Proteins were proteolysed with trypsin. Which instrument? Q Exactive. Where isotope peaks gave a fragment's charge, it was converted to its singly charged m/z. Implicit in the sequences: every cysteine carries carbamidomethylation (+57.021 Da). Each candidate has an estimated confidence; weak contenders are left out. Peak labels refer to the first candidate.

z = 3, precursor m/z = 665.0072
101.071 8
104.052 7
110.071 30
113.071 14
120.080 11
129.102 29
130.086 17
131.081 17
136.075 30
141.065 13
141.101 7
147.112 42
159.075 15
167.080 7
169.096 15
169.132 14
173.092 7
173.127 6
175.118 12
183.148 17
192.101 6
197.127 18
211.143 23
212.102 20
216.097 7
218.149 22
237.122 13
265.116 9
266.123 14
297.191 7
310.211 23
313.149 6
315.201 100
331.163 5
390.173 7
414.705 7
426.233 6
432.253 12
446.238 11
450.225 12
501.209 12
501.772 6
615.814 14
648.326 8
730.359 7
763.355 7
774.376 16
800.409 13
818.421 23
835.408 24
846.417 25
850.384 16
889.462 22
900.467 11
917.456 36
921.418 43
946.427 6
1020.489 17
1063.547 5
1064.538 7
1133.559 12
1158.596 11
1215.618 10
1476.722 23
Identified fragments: 147.112 is y1+, 218.149 is y2+, 315.201 is y3+, 446.238 is y4+, 835.408 is y8+, 159.075 is b2+, 331.163 is b4+, 846.417 is b8+, 917.456 is b9+, 1158.596 is b11+, 1215.618 is b12+, 1476.722 is b14+, 774.376 is b15++, 129.102 is y1-H2O+, 130.086 is y1-NH3+, 297.191 is y3-H2O+, 946.427 is y9-NH3+, 141.065 is b2-H2O+, 212.102 is b3-H2O+, 313.149 is b4-H2O+, 426.233 is b5-H2O+, 414.705 is b8-H2O++, 450.225 is b9-H2O++, 730.359 is b14-NH3++, 131.081 is a2+, 818.421 is a8+, 889.462 is a9+, 141.101 is int. PA-CO, 169.096 is int. PA, 173.092 is int. TA, 266.123 is int. HQ, 390.173 is int. GFNA, 101.071 is Imm-Q, 104.052 is Imm-M, 110.071 is Imm-H, 120.080 is Imm-F
Peptide candidates:
#1 GTATLHQHALQGFNAMPAK (50%)
#2 GTATLHQHAIQGFNAMPAK (50%)
The sequence fits with Ile and with Leu.
Measured neutral mass: 1992.000 Da